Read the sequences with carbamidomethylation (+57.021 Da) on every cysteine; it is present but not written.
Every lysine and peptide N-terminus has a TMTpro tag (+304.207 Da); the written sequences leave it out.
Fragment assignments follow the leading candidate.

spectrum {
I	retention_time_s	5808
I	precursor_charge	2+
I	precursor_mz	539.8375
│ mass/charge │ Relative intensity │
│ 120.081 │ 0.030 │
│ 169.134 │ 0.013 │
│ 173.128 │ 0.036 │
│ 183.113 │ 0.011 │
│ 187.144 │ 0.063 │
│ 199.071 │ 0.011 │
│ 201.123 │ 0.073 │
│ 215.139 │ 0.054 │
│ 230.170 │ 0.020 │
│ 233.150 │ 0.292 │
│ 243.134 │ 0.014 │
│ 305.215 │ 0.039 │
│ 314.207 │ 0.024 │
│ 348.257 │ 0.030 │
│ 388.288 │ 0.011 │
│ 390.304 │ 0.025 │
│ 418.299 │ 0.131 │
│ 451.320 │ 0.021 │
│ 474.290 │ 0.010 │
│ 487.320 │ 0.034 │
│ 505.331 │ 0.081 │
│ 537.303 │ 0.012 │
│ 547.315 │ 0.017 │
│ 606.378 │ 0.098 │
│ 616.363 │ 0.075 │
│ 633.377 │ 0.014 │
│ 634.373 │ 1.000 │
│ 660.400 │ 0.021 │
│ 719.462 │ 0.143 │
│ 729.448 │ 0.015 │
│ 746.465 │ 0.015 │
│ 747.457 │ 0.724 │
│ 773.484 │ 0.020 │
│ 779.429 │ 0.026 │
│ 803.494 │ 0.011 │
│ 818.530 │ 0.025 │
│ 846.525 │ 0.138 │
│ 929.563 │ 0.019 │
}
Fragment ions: y2 233.150, b1 418.299, b2 505.331, b3 634.373, b4 747.457, b5 846.525, y2-18 215.139, y3-18 314.207, b2-18 487.320, b3-18 616.363, b4-18 729.448, b6-18 929.563, a1 390.304, a3 606.378, a4 719.462, a5 818.530, internal VT-28 173.128, internal VT-18 183.113, internal VT 201.123, internal EI 243.134, cleaved tag 305.215
Possible peptides:
1. LSEIVTL, probability 0.98
Modified residues: only the fixed ones | Calculated monoisotopic mass: 1077.6606 Da | Precursor error: -0.2 ppm | Bonds covered: 5 of 6 | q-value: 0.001 | Species: Rattus norvegicus | Precursor neutral mass: 1077.660 Da | Specificity: one end was not made by the enzyme

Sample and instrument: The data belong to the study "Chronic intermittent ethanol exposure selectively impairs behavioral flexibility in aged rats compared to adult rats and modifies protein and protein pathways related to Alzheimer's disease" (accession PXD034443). The sample comes from Rattus norvegicus. Proteolytic enzyme: trypsin. Mass spectrometer: Q Exactive HF.